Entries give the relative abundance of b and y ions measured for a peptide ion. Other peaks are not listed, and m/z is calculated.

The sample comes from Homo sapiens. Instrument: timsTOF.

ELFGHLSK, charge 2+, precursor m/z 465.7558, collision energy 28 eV
234.145 999 y2
243.134 708 b2
347.229 984 y3
390.202 895 b3
447.224 380 b4
484.288 984 y4
541.309 865 y5
584.283 410 b5
688.378 947 y6
784.399 984 b7
801.462 731 y7

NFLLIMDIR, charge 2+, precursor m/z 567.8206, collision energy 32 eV
262.119 607 b2
288.203 688 y2
375.203 474 b3
403.230 621 y3
488.287 525 b4
534.270 770 y4
601.371 296 b5
647.354 385 y5
760.439 932 y6
873.523 999 y7

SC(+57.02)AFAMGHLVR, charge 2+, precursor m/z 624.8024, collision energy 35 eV
248.070 672 b2
274.187 146 y2
319.107 433 b3
387.271 208 y3
466.175 416 b4
524.330 738 y4
537.213 340 b5
581.352 380 y5
712.392 703 y6
725.275 168 b7
783.429 999 y7
862.333 314 b8
930.498 946 y8
1001.535 592 y9

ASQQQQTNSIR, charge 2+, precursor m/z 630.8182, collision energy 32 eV
288.203 510 y2
375.235 265 y3
415.194 999 b4
489.278 730 y4
543.252 294 b5
590.326 232 y5
671.311 328 b6
718.384 742 y6
772.358 278 b7
846.443 245 y7
886.401 224 b8
973.433 240 b9
974.501 124 y8
1102.560 365 y9

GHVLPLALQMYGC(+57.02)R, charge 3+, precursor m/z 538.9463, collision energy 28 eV
294.156 639 b3
344.711 645 b7^2
392.171 337 y3
401.253 865 b8^2
407.240 656 b4
407.670 604 y6^2
465.282 703 b9^2
504.293 476 b5
530.802 656 b10^2
555.234 494 y4
617.377 604 b6
686.275 999 y5
688.414 552 b7
801.498 197 b8
814.333 959 y6
927.418 244 y7
929.557 679 b9
998.455 215 y8
1060.597 168 b10

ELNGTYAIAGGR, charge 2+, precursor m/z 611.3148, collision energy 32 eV
289.162 216 y3
357.177 149 b3
360.199 556 y4
414.198 434 b4
473.283 201 y5
515.246 170 b5
544.320 313 y6
678.309 97 b6
707.383 770 y7
749.346 220 b7
808.431 126 y8
862.430 149 b8
865.453 546 y9
933.468 97 b9
979.496 999 y10

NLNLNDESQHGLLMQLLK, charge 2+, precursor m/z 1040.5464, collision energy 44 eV
260.197 426 y2
342.177 703 b3
455.261 768 b4
501.340 407 y4
632.380 426 y5
684.331 999 b6
745.464 546 y6
813.374 287 b7
900.406 925 b8
915.570 481 y8
1052.629 574 y9
1335.629 287 b12

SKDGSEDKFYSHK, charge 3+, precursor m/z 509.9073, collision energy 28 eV
216.134 675 b2
341.171 361 y5^2
371.204 643 y3
405.219 159 y6^2
462.732 606 y7^2
497.727 505 b9^2
527.254 845 y8^2
534.267 420 y4
570.770 446 y9^2
579.259 999 b10^2
599.280 202 y10^2
604.257 388 b6
656.794 664 y11^2
681.336 144 y5
719.284 202 b7
809.430 276 y6
924.457 165 y7
994.448 144 b9
1053.500 468 y8

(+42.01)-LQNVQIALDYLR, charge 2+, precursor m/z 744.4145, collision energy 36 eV
284.160 654 b2
288.203 390 y2
398.203 237 b3
451.266 189 y3
497.272 435 b4
566.293 357 y4
625.330 174 b5
679.377 201 y5
738.414 633 b6
750.414 999 y6
809.452 264 b7
863.499 345 y7
991.557 447 y8
1090.625 141 y9
1204.668 276 y10
1332.727 120 y11

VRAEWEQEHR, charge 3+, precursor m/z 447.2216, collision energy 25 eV
441.220 623 y3
456.257 669 b4
569.279 999 y4
642.336 880 b5
698.322 321 y5
771.378 394 b6
1028.480 284 b8

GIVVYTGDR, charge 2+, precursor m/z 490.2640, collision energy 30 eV
270.181 408 b3
347.167 115 y3
369.250 72 b4
448.215 217 y4
532.313 139 b5
611.278 880 y5
710.347 999 y6
809.415 568 y7

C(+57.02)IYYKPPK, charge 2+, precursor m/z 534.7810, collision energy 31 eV
244.166 634 y2
274.122 577 b2
341.218 999 y3
437.185 240 b3
600.249 268 b4
632.377 422 y5
728.344 377 b5
795.440 268 y6
825.396 223 b6
908.524 177 y7

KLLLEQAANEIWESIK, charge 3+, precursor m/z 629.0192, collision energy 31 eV
597.397 999 b5
662.351 960 y5
725.456 413 b6
775.435 336 y6
904.477 903 y7
1018.520 807 y8
1110.615 759 b10

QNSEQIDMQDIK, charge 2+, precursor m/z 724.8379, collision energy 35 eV
243.109 466 b2
260.197 999 y2
330.141 957 b3
375.224 356 y3
459.183 339 b4
503.282 957 y4
587.242 584 b5
634.323 669 y5
700.326 652 b6
749.350 406 y6
815.353 279 b7
862.434 652 y7
990.492 550 y8
1119.535 796 y9
1189.479 381 b10
1206.567 423 y10
1302.563 296 b11
1320.610 339 y11